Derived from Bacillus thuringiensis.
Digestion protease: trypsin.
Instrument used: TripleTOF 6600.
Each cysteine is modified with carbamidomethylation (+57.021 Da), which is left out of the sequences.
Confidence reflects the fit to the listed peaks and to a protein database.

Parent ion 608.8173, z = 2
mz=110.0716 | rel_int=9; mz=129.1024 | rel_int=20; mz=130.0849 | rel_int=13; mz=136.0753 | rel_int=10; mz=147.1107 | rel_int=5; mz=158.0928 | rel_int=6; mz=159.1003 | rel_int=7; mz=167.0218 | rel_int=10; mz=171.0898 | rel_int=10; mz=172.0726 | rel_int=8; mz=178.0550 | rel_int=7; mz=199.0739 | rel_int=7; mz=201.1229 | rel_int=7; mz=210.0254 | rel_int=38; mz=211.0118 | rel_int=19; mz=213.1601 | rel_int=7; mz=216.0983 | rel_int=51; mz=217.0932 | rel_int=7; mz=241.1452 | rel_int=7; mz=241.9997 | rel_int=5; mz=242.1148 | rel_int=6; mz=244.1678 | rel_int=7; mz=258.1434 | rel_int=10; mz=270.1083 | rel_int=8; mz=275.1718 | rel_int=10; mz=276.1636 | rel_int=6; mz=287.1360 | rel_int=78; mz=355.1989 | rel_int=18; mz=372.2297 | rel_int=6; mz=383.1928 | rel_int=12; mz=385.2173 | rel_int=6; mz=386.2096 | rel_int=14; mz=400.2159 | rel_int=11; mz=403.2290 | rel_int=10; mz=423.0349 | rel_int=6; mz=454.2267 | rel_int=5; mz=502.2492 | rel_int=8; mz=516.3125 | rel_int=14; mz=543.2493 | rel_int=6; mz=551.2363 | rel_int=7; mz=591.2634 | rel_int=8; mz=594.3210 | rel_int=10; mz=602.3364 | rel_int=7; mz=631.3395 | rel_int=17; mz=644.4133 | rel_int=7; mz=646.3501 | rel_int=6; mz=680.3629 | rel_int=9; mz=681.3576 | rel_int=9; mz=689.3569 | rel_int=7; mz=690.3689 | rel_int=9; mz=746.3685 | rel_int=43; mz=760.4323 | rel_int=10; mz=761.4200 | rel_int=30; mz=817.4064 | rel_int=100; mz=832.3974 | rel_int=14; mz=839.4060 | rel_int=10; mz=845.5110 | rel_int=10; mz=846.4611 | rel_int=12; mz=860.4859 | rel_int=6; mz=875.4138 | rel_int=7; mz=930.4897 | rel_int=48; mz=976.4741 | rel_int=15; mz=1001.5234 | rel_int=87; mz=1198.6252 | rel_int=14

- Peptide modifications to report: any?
  Negative.

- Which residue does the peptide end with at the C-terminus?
  K, lysine.

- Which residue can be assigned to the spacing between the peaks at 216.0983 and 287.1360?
  The gap equals 71.0377 and corresponds to alanine (A), which has a residue mass of 71.0371.

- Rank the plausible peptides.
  {"TNALADDIQQK": "90%"}

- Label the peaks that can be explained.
  m/z 817.4064: y(7)
m/z 1001.5234: y(9)
m/z 287.1360: b(3)
m/z 216.0983: b(2)
m/z 930.4897: y(8)
m/z 746.3685: y(6)
m/z 129.1024: y(1)-H2O
m/z 631.3395: y(5)
m/z 386.2096: y(3)-NH3
m/z 516.3125: y(4)
m/z 130.0849: y(1)-NH3
m/z 383.1928: b(4)-NH3
m/z 400.2159: b(4)
m/z 403.2290: y(3)
m/z 275.1718: y(2)
m/z 258.1434: y(2)-NH3
m/z 270.1083: b(3)-NH3
m/z 199.0739: b(2)-NH3
m/z 385.2173: y(3)-H2O
m/z 454.2267: b(5)-NH3
m/z 147.1107: y(1)

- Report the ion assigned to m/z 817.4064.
  m/z 817.4064 is assigned as y(7), that is, the last 7 residues (ADDIQQK), charge 1+.